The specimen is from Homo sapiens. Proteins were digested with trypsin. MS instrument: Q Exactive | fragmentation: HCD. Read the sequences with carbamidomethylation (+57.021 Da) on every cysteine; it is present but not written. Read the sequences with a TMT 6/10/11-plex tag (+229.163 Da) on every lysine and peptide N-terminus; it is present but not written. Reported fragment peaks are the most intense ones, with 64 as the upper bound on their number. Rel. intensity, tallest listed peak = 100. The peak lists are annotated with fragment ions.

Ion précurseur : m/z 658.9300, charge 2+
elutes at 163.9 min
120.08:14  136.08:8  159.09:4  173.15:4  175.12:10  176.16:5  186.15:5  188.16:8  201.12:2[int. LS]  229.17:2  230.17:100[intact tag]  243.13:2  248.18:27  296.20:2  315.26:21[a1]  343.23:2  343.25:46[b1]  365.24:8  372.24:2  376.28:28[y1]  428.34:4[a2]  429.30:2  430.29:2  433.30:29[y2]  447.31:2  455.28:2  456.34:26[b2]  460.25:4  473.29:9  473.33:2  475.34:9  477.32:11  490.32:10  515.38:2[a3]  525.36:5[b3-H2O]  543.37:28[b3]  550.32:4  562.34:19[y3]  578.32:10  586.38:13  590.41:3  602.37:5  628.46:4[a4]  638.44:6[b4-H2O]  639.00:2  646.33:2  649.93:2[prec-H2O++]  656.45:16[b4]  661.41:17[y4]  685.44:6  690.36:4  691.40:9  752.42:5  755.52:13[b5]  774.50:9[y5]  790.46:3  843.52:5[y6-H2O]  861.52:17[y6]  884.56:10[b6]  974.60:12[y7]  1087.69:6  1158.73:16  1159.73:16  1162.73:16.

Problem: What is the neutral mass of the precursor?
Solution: The value is 1315.845 Da, the product of (m/z − 1.00728) and 2.

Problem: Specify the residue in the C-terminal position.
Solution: Lysine, K.

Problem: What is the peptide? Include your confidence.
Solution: LLSLVEGK [confident]

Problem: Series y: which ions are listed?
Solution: y1, y2, y3, y4, y5, y6 and y7.

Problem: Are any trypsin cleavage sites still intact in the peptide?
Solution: None.